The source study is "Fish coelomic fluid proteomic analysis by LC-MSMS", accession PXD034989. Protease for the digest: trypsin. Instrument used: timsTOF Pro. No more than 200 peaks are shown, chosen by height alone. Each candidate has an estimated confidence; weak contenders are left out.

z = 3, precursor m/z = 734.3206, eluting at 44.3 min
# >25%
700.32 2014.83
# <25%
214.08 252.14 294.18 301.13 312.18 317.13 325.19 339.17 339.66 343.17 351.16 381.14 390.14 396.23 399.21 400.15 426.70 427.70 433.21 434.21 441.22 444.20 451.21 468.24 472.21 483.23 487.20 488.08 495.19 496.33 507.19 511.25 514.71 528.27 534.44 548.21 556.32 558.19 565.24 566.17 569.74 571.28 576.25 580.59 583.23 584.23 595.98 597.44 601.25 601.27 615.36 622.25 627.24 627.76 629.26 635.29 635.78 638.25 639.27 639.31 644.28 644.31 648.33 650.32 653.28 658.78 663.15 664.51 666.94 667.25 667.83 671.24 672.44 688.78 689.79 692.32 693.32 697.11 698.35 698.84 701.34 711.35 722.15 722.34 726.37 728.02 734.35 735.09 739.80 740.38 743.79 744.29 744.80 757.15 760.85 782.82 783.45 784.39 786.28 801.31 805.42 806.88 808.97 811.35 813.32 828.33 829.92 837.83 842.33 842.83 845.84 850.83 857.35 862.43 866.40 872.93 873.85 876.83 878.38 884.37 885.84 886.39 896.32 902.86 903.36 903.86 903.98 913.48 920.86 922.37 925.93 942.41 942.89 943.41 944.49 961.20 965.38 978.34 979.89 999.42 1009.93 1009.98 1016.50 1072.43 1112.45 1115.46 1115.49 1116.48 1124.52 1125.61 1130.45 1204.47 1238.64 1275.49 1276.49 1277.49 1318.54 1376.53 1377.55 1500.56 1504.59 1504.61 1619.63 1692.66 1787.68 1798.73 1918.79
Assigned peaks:
- 312.18: y2
- 441.22: y3
- 601.25: y4
- 301.13: y4++
- 700.32: y5
- 886.39: y6
- 472.21: y7++
- 1115.46: y9
- 1275.49: y10
- 638.25: y10++
- 1376.53: y11
- 688.78: y11++
- 1504.61: y12
- 1619.63: y13
- 845.84: y14++
- 902.86: y15++
- 2014.83: y17
- 583.23: y4-H2O
- 584.23: y4-NH3
- 629.26: y10-H2O++
- 743.79: y12-H2O++
- 744.29: y12-NH3++
- 801.31: y13-H2O++
- 1787.68: y15-NH3
- 999.42: y17-NH3++
- 325.19: PIN internal
- 511.25: PINAD internal
- 639.31: PINADQ internal
- 903.36: y15++ iso1
- 903.86: y15++ iso2
- 1276.49: y10 iso1
- 1277.49: y10 iso2
Best match: SVPINADQTC(+57.02)GDGWVC(+57.02)EHR
Match probability: 99%
Elemental formula: C90H137N29O32S2
Error: -1.2 ppm
Explained intensity: 51%
Backbone bonds with an ion: 14 of 18
Neutral mass: 2199.940 Da
Order taken from the database: S1-V2, P3-I4, G11-D12, H18-R19